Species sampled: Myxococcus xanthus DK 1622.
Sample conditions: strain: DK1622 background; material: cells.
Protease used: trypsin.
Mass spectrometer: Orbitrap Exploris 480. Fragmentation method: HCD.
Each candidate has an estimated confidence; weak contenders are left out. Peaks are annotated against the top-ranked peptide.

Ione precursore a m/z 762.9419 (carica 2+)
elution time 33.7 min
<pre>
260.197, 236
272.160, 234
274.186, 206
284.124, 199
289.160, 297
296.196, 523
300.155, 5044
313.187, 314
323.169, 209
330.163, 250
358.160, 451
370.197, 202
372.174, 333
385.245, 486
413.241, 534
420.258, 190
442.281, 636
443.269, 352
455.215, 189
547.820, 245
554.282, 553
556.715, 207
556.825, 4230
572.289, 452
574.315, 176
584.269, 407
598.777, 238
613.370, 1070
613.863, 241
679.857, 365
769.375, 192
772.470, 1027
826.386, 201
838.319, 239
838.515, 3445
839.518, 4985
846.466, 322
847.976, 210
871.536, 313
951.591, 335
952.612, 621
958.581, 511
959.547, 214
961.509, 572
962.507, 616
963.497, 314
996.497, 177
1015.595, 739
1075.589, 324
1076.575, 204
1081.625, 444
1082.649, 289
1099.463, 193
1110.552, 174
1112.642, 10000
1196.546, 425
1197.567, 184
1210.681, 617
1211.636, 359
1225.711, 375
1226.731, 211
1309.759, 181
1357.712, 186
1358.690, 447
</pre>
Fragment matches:
y7: 772.470
y8: 871.536
y9: 958.581
y10: 1015.595
y11: 1112.642
y11^2: 556.825
y12^2: 613.370
b3: 300.155
b4: 413.241
y11-H2O^2: 547.820
a3: 272.160
a4: 385.245
Shortlist:
1. AEVLPGSVSLGNLIR: 90%
Chemical formula: C67H117N19O21
Mass error: +1.4 ppm
From protein: Twitching motility protein (MXAN_6705, Q1CXQ1)
Position in protein: 472-486
Precursor neutral mass: 1523.869 Da